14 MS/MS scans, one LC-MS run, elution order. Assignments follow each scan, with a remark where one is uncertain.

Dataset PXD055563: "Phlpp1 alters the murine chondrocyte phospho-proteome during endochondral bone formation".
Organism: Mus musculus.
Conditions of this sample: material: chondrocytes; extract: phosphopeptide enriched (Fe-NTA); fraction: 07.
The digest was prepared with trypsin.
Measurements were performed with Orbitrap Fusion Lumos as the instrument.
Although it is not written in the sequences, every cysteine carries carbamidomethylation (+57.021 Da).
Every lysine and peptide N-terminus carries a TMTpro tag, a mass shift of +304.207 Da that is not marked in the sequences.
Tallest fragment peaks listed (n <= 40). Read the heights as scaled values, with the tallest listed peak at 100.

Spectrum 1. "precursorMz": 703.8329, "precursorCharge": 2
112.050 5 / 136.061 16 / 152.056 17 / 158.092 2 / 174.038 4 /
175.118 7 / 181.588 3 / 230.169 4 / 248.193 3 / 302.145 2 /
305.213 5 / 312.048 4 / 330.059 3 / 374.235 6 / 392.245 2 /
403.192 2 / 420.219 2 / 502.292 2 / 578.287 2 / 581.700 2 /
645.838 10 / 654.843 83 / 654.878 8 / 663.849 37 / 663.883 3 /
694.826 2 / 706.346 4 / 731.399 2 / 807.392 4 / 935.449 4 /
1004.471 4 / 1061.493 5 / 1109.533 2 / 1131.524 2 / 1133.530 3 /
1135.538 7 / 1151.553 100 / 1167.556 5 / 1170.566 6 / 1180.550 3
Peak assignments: precursor-H3PO4++ 654.84 | y1 175.12 | whole tag 305.21 | y8 706.35 | y9 807.39 | y10 935.45 | y1-NH3 158.09 | y3-NH3 302.15 | y6 578.29 | y4 420.22 | b2-H3PO4 502.29 | b5-H3PO4 731.40 | precursor-H2O++ 694.83 | y4-NH3 403.19
Proposed peptides:
  S(ph)QTGASATSGR - 95%

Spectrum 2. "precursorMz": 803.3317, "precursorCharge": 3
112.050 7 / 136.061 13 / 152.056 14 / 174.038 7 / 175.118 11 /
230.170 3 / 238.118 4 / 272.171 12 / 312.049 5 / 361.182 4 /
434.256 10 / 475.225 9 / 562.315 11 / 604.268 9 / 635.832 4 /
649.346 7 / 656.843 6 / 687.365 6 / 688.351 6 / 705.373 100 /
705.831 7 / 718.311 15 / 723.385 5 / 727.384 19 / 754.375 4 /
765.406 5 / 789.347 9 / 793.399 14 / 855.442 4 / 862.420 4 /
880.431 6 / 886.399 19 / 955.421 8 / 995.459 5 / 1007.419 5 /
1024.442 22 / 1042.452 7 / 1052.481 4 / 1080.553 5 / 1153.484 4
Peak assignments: y8 886.40 | y6 718.31 | b5 793.40 | b2 562.32 | y1 175.12 | b1 434.26 | y4 475.23 | y5 604.27 | y7 789.35 | y9-H2O 955.42 | b3 649.35 | y10-H2O 1042.45 | b6 880.43 | b4-H2O 688.35 | a5 765.41 | b7 995.46 | y3 361.18 | y4++ 238.12 | b8 1052.48 | b6-H2O 862.42
Proposed peptides:
  EQSGSSN(deam)GS(ph)ESSPANENGER - 90%

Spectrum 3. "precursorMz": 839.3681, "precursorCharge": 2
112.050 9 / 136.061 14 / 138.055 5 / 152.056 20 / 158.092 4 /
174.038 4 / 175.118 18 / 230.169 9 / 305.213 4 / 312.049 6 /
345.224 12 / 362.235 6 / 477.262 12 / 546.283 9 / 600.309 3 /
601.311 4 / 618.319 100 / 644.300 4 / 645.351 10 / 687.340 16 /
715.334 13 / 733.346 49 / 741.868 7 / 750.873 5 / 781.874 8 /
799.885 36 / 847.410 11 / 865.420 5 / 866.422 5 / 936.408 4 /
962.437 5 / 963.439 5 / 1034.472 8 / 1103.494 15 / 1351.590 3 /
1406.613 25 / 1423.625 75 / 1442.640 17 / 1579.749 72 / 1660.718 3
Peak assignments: y6 618.32 | y7 733.35 | y1 175.12 | y11-H3PO4 1103.49 | y7-H2O 715.33 | y3 345.22 | b2 477.26 | b6-H3PO4 847.41 | b4-H2O 645.35 | b3-H2O 546.28 | b1 362.24 | b7-H3PO4 13C 963.44 | b7-H3PO4 962.44 | y1-NH3 158.09 | whole tag 305.21 | y6-H2O 600.31
Proposed peptides:
  GDSVS(ph)DN(deam)GSEAVR - 70%

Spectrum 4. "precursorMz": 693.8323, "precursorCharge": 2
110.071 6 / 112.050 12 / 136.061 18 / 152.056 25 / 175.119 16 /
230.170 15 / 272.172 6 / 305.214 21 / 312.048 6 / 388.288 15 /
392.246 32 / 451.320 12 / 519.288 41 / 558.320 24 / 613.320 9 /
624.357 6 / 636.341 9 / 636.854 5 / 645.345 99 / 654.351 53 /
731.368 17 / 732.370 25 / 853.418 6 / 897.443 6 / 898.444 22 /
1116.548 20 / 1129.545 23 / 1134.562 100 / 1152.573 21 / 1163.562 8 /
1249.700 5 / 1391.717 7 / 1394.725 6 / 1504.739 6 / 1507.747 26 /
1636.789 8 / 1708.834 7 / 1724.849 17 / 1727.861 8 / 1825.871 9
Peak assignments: y5 519.29 | b1 392.25 | b3-H3PO4 558.32 | whole tag 305.21 | y7 731.37 | y1 175.12 | y9-H3PO4 897.44
Proposed peptides:
  SPS(ph)PDSVASR - 75%

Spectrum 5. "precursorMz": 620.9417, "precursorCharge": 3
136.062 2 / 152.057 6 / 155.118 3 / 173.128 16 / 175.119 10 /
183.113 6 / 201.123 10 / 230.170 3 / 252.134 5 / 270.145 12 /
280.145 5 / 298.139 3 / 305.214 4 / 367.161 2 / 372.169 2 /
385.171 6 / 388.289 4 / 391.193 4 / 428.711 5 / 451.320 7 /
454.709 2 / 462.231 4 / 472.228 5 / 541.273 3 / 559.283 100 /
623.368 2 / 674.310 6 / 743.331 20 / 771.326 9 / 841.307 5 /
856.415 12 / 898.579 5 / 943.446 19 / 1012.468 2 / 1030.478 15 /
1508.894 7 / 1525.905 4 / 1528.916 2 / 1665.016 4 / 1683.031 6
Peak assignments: none
Proposed peptides: no confident match

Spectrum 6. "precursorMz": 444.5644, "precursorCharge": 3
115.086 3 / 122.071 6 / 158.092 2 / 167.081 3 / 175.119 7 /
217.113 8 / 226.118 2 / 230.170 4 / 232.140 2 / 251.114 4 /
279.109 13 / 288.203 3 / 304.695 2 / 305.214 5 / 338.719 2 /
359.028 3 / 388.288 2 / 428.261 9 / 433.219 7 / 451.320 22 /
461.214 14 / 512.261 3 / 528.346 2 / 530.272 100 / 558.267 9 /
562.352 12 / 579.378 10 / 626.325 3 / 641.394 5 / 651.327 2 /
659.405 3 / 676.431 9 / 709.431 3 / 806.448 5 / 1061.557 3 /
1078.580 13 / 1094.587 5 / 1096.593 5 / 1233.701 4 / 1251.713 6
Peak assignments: y4 428.26 | y1 175.12 | whole tag 305.21 | b4-H3PO4 806.45 | a3 709.43 | y6-H3PO4 626.33 | y2 232.14 | b2++ 304.70 | y1-NH3 158.09
Proposed peptides:
  FRES(ph)PVGR - 85%

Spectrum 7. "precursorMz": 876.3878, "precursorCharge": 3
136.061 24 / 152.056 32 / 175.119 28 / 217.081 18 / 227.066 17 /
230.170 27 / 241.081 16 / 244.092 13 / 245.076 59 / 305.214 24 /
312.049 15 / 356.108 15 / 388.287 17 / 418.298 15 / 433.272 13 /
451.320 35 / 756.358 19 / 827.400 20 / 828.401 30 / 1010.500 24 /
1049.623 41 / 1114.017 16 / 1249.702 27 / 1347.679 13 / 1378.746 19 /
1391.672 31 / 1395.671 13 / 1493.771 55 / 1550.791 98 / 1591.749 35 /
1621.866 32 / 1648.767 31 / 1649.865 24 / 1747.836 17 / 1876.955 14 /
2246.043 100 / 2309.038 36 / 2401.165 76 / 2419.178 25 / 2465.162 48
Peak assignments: b9-H3PO4 1550.79 | y2-H2O 245.08 | b8-H3PO4 1493.77 | b4-H3PO4 1049.62 | b8 1591.75 | b9 1648.77 | b6-H3PO4 1249.70 | b10-H3PO4 1649.87 | whole tag 305.21 | b7-H3PO4 1378.75 | b10 1747.84 | b6 1347.68 | b1 433.27
Proposed peptides:
  QKS(ph)DAEEDGVTGSQDEED - 90%

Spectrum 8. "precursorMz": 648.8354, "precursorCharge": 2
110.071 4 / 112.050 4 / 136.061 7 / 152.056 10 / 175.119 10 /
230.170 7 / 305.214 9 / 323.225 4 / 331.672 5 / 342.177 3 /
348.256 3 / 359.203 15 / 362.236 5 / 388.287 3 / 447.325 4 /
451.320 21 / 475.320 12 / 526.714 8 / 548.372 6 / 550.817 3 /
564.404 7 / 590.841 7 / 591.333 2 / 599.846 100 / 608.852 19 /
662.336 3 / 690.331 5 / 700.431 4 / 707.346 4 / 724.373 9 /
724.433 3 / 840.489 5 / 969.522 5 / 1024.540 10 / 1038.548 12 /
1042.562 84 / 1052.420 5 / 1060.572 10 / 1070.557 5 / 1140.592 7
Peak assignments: precursor-H3PO4++ 599.85 | y3 359.20 | b2 475.32 | y1 175.12 | whole tag 305.21 | y7-H3PO4 724.37 | b6-H3PO4 840.49 | b1 362.24 | a2 447.33 | b4 700.43 | y3-NH3 342.18
Proposed peptides:
  GLPQAS(ph)PSR - 99%

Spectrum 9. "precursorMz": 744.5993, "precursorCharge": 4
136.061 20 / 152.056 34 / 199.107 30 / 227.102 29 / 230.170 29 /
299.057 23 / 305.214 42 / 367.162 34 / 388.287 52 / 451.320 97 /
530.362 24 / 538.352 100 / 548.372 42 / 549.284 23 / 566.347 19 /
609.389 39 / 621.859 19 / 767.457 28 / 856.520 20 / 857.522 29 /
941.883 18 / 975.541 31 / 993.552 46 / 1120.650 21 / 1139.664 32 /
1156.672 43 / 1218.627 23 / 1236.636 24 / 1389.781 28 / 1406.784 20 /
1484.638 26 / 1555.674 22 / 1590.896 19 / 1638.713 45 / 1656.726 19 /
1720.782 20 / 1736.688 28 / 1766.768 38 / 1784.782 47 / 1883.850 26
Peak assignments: y2 538.35 | y1 451.32 | b14-H3PO4 1784.78 | y7 993.55 | whole tag 305.21 | y3 609.39 | y7-H2O 975.54 | internal PE-CO 199.11 | internal PE 227.10 | b13-H2O 1736.69 | y5 767.46 | b15-H3PO4 1883.85 | b11-H3PO4 1484.64 | b2 549.28 | b12-H3PO4 1555.67 | b13-H3PO4 1656.73 | b14++ 941.88
Proposed peptides:
  EDGQS(ph)M(ox)DGPHQATQVPEGTASK selected as M+1 - 85%

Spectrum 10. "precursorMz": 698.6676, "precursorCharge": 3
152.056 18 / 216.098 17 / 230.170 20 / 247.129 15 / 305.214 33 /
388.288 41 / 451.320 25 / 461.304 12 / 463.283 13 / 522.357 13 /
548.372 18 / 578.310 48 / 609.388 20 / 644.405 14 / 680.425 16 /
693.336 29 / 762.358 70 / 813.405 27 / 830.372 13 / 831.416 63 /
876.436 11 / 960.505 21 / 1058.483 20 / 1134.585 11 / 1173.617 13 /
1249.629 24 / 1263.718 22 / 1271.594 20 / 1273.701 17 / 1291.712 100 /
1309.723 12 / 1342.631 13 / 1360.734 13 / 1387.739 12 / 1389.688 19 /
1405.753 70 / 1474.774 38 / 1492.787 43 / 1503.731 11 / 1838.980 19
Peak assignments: b7-H3PO4 1291.71 | b5-H3PO4 762.36 | b8-H3PO4 1405.75 | b3 578.31 | b9-H3PO4 1492.79 | whole tag 305.21 | b4 693.34 | b7 1389.69 | internal SQ 216.10 | y2 247.13 | internal PKN 644.41 | b2 463.28 | b8 1503.73
Proposed peptides:
  GTDDS(ph)PKNSQEDL - 99%

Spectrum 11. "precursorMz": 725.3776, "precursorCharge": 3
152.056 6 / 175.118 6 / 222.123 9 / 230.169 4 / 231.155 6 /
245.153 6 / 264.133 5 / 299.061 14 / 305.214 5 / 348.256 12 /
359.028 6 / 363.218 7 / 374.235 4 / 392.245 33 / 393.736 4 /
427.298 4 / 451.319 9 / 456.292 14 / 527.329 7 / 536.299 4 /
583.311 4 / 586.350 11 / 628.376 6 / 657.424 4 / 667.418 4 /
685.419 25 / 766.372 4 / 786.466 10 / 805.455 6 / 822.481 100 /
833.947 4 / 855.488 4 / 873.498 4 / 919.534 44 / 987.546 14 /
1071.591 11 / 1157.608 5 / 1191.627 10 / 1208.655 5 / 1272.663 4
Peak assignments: y8 822.48 | y9 919.53 | b1 392.25 | b4 685.42 | y4 456.29 | b7 987.55 | b3 586.35 | b5 786.47 | y5 527.33 | y7++ 363.22 | y8-NH3 805.46 | y1 175.12 | y6 628.38 | whole tag 305.21 | b9-H3PO4 1157.61 | a4 657.42 | b6 873.50 | b6-H2O 855.49
Proposed peptides:
  SPPVTSNTS(ph)PPPTAPLAR - 95%
  SPPVTSNT(ph)SPPPTAPLAR - 5%

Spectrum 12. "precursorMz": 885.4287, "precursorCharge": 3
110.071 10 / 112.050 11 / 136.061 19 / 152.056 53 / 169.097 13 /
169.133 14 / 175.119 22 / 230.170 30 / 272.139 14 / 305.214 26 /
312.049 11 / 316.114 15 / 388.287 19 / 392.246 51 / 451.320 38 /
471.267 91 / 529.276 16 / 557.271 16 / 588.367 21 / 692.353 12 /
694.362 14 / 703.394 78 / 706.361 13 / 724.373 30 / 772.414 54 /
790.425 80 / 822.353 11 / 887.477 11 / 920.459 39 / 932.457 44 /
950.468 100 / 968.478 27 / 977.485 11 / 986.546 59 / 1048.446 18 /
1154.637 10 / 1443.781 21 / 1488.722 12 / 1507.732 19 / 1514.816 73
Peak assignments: y10-H3PO4 950.47 | y5 471.27 | b5 790.43 | b4 703.39 | b7 986.55 | b5-H2O 772.41 | b1 392.25 | y8-H3PO4 724.37 | whole tag 305.21 | y1 175.12 | b3 588.37 | y10 1048.45 | internal PA 169.10 | y8 822.35 | b6 887.48 | b9 1154.64
Proposed peptides:
  SPVDSPVPASM(ox)FAPEPSS(ph)PGAAR - 75%
  SPVDSPVPASM(ox)FAPEPS(ph)SPGAAR - 15%

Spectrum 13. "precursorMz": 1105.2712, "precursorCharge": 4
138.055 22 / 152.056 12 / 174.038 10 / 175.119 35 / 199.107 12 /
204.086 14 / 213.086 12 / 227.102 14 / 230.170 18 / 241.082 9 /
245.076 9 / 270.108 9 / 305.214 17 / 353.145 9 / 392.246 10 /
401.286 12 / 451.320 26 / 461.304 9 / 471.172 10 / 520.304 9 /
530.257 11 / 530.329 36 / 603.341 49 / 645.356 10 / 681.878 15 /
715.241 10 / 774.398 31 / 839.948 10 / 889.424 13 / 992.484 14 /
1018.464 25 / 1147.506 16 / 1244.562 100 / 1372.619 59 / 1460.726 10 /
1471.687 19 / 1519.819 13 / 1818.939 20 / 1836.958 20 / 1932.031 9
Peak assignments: y10 1244.56 | y12 1372.62 | b3-H3PO4 603.34 | y4 530.33 | y1 175.12 | y6 774.40 | y8 1018.46 | b13-H3PO4 1836.96 | y13 1471.69 | whole tag 305.21 | y9 1147.51 | b7-H3PO4++ 681.88 | internal PE 227.10 | y7 889.42 | y3 401.29 | internal PE-CO 199.11 | internal PEED 471.17 | b1 392.25 | b11-H3PO4++ 839.95 | b7 1460.73 | internal PEEDED 715.24 | y5 645.36 | internal ED 245.08 | b2 520.30
Proposed peptides:
  SQT(ph)PKDN(deam)GTASASLAPNGTSGGQEVGAPEEDEDELLR selected as M+1 - 90%

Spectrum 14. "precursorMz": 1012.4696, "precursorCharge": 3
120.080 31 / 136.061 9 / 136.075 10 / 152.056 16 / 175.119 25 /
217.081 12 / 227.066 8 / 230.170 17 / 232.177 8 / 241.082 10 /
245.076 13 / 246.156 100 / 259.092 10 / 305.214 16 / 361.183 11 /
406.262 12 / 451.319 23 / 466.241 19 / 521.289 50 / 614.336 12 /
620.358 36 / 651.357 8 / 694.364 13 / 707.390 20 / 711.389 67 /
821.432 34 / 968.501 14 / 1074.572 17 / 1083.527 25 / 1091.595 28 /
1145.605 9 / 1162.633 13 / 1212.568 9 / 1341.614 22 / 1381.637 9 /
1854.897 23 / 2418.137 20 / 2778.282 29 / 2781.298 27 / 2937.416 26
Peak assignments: y2 246.16 | y6 711.39 | b2 521.29 | b3 620.36 | b5 821.43 | Imm-F 120.08 | y10-H3PO4 1091.60 | b7 1083.53 | y1 175.12 | y17-H3PO4 1854.90 | b9 1341.61 | b4 707.39 | internal PPRD 466.24 | whole tag 305.21 | b6 968.50 | internal DE 245.08 | y11-H3PO4 1162.63 | y6-NH3 694.36 | b1 406.26 | internal DE-CO 217.08 | y5 614.34 | y3 361.18 | internal EE 259.09 | internal EE-H2O 241.08 | b8 1212.57 | internal DE-H2O 227.07
Proposed peptides:
  TDVSNFDEEFTGEAPTLS(ph)PPRDAR - 90%
  TDVSNFDEEFTGEAPT(ph)LSPPRDAR - 5%